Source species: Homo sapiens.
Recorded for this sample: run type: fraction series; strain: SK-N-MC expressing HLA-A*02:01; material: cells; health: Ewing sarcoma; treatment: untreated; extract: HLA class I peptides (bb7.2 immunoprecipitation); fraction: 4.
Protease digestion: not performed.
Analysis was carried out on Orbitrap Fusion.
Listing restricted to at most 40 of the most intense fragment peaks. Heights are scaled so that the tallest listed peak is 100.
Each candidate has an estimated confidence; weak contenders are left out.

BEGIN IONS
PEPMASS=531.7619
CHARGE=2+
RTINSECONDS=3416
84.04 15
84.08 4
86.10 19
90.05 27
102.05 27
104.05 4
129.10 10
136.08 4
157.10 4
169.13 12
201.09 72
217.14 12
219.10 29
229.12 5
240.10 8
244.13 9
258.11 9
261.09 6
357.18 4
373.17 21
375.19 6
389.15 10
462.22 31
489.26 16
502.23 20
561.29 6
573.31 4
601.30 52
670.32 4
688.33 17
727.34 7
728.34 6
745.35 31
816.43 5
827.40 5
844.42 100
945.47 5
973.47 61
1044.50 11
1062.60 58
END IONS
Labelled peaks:
84.04  E-H2O immonium
86.10  L/I immonium
90.05  y1
102.05  E immonium
104.05  M immonium
129.10  internal GV-CO
157.10  internal GV
201.09  y2-H2O
217.14  a2
219.10  y2
229.12  internal VE
240.10  internal EQ-H2O
244.13  internal VSG
258.11  internal EQ
261.09  internal ME
357.18  y4-H2O
373.17  internal SGVE
375.19  y4
389.15  internal MEQ
462.22  y5
502.23  b4
561.29  y6
573.31  a5
601.30  b5
670.32  b6-H2O
688.33  b6
727.34  b7-H2O
745.35  b7
816.43  a8
827.40  b8-NH3
844.42  b8
945.47  a9
973.47  b9
First choice: LMEQVSGVEA
ID confidence: confident, 99%
Chemical formula: C44H75N11O17S; Mass error: +2.8 ppm; Bonds covered: 6 of 9; Protein match: Insulin receptor substrate 2 (IRS2, Q9Y4H2); Species: Homo sapiens; Order taken from the database: L1-Q4